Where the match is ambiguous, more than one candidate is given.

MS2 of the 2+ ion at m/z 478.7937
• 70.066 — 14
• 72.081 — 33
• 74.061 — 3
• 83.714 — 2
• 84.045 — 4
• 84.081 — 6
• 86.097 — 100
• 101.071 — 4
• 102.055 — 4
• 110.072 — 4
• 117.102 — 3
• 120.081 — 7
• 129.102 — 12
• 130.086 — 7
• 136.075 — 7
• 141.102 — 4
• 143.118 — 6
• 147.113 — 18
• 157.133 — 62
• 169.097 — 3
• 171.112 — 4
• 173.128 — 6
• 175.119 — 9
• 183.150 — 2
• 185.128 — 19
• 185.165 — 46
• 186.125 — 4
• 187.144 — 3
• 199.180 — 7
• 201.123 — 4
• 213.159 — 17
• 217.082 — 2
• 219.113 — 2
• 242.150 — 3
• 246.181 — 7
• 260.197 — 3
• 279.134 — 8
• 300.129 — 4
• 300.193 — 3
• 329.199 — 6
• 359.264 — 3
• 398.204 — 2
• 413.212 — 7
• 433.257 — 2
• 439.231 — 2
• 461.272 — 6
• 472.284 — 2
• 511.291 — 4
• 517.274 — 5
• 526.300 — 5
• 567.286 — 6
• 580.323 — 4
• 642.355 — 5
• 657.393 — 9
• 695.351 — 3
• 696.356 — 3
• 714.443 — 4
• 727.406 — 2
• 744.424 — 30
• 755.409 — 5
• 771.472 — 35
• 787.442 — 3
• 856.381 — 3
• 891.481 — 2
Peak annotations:
- y1 +K, 147.113
- y4 +NLS, 461.272
- y6 +PV, 657.393
- y6 2+, 329.199
- y7 +S, 744.424
- b2 +VI, 213.159
- b3 +S, 300.193
- y1-H2O, 129.102
- y1-NH3, 130.086
- a2, 185.165
- internal IS-CO, 173.128
- internal IS, 201.123
- internal SPVN, 398.204
- Imm-P, 70.066
- Imm-V, 72.081
- Imm-K-NH3, 84.081
- Imm-L/I, 86.097
Plausible peptides:
1. VISPVNLSK | good
Elemental formula: C43H77N11O13 | Error: +2.7 ppm | Explained intensity: 52% | Backbone bonds with an ion: 4 of 8 | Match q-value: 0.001 | Measured neutral mass: 955.573 Da | Residues whose order the peaks leave open: V1-I2, P4-V5, N6-S8

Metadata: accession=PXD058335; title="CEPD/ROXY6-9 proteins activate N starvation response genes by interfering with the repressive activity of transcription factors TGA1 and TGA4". Source species: Arabidopsis thaliana. Conditions of this sample: strain: Col-0; material: root; treatment: biotin 150 µM, 1 h; extract: streptavidin pull-down of biotinylated proteins. The peptides result from digestion with trypsin. Data were collected on Q Exactive HF. These are deconvoluted peaks, so an ion of higher charge, the precursor included, can appear at its 1+ m/z.